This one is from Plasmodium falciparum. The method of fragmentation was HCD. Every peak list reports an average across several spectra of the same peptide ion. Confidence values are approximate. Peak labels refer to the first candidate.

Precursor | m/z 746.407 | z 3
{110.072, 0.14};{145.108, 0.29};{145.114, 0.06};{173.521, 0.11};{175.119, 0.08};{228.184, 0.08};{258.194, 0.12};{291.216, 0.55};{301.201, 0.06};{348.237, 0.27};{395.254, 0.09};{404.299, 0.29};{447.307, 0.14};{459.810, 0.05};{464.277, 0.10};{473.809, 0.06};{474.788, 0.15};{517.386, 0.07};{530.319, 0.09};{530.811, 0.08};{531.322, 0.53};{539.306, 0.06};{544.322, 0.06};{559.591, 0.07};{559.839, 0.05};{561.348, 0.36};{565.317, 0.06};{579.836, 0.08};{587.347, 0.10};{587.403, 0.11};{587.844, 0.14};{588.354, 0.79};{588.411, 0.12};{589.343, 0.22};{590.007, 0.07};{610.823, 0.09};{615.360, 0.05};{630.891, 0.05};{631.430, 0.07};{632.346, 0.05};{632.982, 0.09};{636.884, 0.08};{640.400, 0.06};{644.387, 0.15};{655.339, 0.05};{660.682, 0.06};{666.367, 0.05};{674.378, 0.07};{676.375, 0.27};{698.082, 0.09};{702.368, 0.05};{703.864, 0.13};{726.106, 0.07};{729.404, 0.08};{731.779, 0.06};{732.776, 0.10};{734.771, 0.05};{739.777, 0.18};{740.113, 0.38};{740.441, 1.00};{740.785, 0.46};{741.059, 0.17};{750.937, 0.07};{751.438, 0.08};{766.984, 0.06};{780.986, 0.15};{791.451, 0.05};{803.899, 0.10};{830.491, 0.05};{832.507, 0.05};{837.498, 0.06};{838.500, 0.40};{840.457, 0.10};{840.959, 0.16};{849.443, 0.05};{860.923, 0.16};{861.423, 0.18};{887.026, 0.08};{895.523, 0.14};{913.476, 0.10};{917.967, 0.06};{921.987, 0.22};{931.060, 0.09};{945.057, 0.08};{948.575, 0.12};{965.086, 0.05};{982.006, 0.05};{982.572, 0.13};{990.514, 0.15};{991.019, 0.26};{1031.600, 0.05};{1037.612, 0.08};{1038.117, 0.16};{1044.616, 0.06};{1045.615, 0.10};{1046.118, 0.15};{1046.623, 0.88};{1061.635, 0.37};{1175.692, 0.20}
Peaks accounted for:
- 291.216: y1+
- 404.299: y2+
- 517.386: y3+
- 631.430: y4+
- 832.507: y6+
- 840.457: y12++
- 921.987: y13++
- 990.514: y14++
- 660.682: y14+++
- 258.194: b1+
- 395.254: b2+
- 530.811: b6++
- 610.823: b7++
- 803.899: b11++
- 860.923: b12++
- 913.476: y13-NH3++
- 982.006: y14-NH3++
- 530.319: a3+
- 110.072: immonium H
- 145.108: cleaved tag
- 840.959: y12++ isotope
- 861.423: b12++ isotope
- 991.019: y14++ isotope
Peptide: (+144.10)-LHYTK(+144.10)EC(+57.02)ANSNNILK(+144.10) - very high
Modified residues: an iTRAQ 4-plex tag on the N-terminus, an iTRAQ 4-plex tag on K5, carbamidomethylation on C7 and an iTRAQ 4-plex tag on K15
Calculated mass: 2236.2000 Da
From protein: High molecular weight rhoptry protein 3 (RhopH3, Q8I395)
Protein's organism: Plasmodium falciparum
Order not shown by the fragments: T4-E6, A8-N9, S10-N11